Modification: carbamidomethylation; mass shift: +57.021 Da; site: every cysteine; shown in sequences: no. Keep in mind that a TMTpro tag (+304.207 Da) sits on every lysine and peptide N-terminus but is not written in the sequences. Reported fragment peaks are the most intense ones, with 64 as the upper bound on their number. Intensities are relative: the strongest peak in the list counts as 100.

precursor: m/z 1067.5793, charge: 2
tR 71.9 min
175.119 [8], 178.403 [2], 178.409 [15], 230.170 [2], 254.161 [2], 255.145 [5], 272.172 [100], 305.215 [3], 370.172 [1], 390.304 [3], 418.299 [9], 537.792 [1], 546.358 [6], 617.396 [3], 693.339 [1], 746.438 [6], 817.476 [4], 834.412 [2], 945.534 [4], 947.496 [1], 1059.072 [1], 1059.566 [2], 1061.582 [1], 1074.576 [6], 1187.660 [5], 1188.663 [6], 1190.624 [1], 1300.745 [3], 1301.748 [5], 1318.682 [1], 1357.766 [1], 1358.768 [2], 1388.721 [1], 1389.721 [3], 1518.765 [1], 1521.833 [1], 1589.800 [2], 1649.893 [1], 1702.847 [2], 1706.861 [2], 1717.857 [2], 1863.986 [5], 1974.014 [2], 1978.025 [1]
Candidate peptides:
1. LQAEAQELLGYQVDPR (99%)
Mods: only the fixed ones
Formula: C88[13C]7H153N23[15N]2O30
Calculated monoisotopic mass: 2133.1391 Da
Precursor error: +2.3 ppm
Source protein: Large ribosomal subunit protein mL64 (GADD45GIP1, Q8TAE8)
Position in protein: 156-171
Protein's organism: Homo sapiens
Measured neutral mass: 2133.144 Da
Stretches of unproven order: Y11-D14
Peak annotations:
272.172 y2
418.299 b1
175.119 y1
1074.576 b7
746.438 b4
1188.663 b8 13C
546.358 b2
1187.660 b8
255.145 y2-NH3
1301.748 b9 13C
945.534 b6
817.476 b5
617.396 b3
1300.745 b9
390.304 a1
305.215 intact tag
1358.768 b10 13C
1059.566 precursor-NH3²⁺ 13C
254.161 y2-H2O
834.412 y7
1357.766 b10
1388.721 y12
1059.072 precursor-NH3²⁺
947.496 y8
370.172 y3-NH3

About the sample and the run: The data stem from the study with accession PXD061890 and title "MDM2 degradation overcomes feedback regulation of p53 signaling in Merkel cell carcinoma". Sampled organism(s): Homo sapiens. Digestion was done with trypsin. Spectra from Orbitrap Fusion Lumos, fragmentation method HCD.